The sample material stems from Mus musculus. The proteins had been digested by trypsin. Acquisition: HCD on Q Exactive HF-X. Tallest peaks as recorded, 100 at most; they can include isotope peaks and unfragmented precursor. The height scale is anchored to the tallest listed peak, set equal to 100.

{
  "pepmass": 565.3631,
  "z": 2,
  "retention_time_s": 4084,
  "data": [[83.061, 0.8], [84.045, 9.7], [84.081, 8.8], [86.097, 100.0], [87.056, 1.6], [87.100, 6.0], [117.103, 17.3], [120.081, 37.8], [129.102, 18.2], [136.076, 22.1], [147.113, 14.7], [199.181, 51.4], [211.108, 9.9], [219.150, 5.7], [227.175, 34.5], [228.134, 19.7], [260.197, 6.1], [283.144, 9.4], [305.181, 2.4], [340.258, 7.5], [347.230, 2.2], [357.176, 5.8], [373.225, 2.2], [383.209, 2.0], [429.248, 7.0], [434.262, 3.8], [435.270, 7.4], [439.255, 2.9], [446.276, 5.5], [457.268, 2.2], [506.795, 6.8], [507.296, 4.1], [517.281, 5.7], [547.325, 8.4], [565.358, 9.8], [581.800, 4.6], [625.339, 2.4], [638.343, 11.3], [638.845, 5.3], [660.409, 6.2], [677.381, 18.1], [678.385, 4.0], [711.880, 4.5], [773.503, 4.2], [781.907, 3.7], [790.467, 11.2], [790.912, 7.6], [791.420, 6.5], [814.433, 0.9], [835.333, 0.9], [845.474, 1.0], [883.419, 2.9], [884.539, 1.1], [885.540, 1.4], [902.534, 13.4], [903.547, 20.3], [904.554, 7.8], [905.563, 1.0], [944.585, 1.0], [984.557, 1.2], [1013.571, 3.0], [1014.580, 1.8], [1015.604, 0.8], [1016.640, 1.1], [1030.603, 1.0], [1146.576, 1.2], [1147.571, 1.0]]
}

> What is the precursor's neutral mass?
Computed: 1128.712 Da. Method: (m/z − 1.00728) × 2.

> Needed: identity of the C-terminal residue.
Lysine [K].

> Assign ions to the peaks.
* 84.081 = imm K-NH3
* 86.097 = imm L/I
* 87.100 = imm L/I isotope
* 129.102 = y1-H2O
* 147.113 = y1
* 199.181 = a2
* 227.175 = b2
* 260.197 = y2
* 340.258 = b3
* 347.230 = y3
* 434.262 = y4
* 677.381 = y7
* 678.385 = y7 isotope
* 790.467 = y8
* 885.540 = y9-H2O
* 903.547 = y9
* 904.554 = y9 isotope
* 905.563 = y9 2nd isotope
* 1016.640 = y10

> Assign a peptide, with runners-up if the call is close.
LILLGSVSSLK, probability 0.99
Apparently also in the isolation window: VQEIITWLK [z=2] - b2 228.134, b3 357.176, y3 446.276, y4 547.325, y5 660.409, y7 902.534